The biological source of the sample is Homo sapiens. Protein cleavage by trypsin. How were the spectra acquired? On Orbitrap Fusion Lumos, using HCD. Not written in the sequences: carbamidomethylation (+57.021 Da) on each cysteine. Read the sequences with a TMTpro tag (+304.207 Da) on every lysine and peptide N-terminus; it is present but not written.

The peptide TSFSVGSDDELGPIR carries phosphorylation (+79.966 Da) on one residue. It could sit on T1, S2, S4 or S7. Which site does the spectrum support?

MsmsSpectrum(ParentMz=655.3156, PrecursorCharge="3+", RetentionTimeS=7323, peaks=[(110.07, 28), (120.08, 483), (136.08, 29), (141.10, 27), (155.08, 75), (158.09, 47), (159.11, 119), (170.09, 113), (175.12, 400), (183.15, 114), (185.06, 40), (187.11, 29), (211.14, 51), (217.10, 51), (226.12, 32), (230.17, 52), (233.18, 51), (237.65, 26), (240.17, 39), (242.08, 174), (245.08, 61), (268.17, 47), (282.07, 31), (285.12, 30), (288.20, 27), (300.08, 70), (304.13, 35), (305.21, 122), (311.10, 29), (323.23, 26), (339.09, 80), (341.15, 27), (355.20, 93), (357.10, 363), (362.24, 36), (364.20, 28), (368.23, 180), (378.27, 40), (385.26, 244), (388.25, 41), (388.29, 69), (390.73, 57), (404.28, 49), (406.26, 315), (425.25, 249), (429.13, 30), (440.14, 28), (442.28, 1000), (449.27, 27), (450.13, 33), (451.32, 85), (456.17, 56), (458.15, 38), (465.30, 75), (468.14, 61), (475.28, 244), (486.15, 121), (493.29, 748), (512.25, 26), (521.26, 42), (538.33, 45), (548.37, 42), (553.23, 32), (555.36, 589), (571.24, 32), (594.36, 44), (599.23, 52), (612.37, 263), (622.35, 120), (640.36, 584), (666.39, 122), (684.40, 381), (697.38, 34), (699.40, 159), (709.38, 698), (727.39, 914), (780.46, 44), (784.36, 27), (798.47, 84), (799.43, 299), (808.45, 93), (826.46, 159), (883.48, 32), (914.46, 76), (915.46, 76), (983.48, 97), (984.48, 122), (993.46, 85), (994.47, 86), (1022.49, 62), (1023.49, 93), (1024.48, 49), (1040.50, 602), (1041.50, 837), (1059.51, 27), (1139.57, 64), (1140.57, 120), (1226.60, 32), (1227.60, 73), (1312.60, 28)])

What is seen for b4+ at 727.39, b5+ at 826.46 and b6+ at 883.48 fits S7 and does not fit S4. S7, not S2, is consistent with b2+ at 493.29, b3+ at 640.36 and b4+ at 727.39. Evidence: b2+ at 493.29, b3+ at 640.36 and b4+ at 727.39. Fits S7. Does not fit T1. The peptide is TSFSVGS(+79.97)DDELGPIR; the site is S7.

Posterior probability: 0.99
Peak identities: 120.08 = Imm-F; 155.08 = int GP; 158.09 = y1-NH3+; 159.11 = int SV-CO; 175.12 = y1+; 183.15 = int PI-CO; 187.11 = int SV; 211.14 = int PI; 245.08 = int DE; 268.17 = int LGP; 288.20 = y2+; 305.21 = intact tag; 368.23 = y3-NH3+; 378.27 = a1+; 385.26 = y3+; 406.26 = b1+; 425.25 = y4-NH3+; 442.28 = y4+; 465.30 = a2+; 475.28 = b2-H2O+; 493.29 = b2+; 538.33 = y5-NH3+; 555.36 = y5+; 612.37 = a3+; 622.35 = b3-H2O+; 640.36 = b3+; 666.39 = y6-H2O+; 684.40 = y6+; 699.40 = a4+; 709.38 = b4-H2O+; 727.39 = b4+; 798.47 = a5+; 799.43 = y7+; 808.45 = b5-H2O+; 826.46 = b5+; 883.48 = b6+; 914.46 = y8+; 915.46 = y8+ 13C; 983.48 = y9-H3PO4+; 1040.50 = y10-H3PO4+; 1139.57 = y11-H3PO4+; 1226.60 = y12-H3PO4+